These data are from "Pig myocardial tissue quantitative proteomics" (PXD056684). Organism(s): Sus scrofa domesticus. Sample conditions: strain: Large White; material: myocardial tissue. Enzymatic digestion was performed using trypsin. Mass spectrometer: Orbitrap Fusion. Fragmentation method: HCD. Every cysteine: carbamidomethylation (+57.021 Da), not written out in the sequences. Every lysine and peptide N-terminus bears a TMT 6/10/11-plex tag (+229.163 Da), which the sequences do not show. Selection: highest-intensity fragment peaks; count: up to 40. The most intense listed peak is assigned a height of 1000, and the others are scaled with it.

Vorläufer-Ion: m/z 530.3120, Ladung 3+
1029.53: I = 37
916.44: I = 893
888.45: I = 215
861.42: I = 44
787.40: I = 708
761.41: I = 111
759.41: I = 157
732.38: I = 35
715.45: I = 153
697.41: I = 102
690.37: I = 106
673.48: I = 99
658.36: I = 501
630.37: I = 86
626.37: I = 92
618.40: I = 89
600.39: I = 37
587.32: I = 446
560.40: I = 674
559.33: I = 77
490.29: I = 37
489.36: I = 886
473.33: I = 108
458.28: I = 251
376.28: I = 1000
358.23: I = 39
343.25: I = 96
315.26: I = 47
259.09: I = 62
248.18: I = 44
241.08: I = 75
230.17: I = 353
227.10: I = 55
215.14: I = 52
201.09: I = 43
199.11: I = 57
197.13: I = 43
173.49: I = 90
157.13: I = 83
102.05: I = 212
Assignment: LDEAEQ(deam)LALK (50%); alternatively LDEAEQ(deam)IALK (50%)
These differ only by I and L, which have the same mass.
Measured neutral mass: 1587.914 Da
Assigned peaks, assuming the first:
102.05  imm E
201.09  int EA
230.17  whole tag
241.08  int EQ(deam)-H2O
259.09  int EQ(deam)
315.26  a1
343.25  b1
376.28  y1
458.28  b2
489.36  y2
559.33  a3
560.40  y3
587.32  b3
630.37  a4
658.36  b4
673.48  y4
759.41  a5
787.40  b5
888.45  a6
916.44  b6
1029.53  b7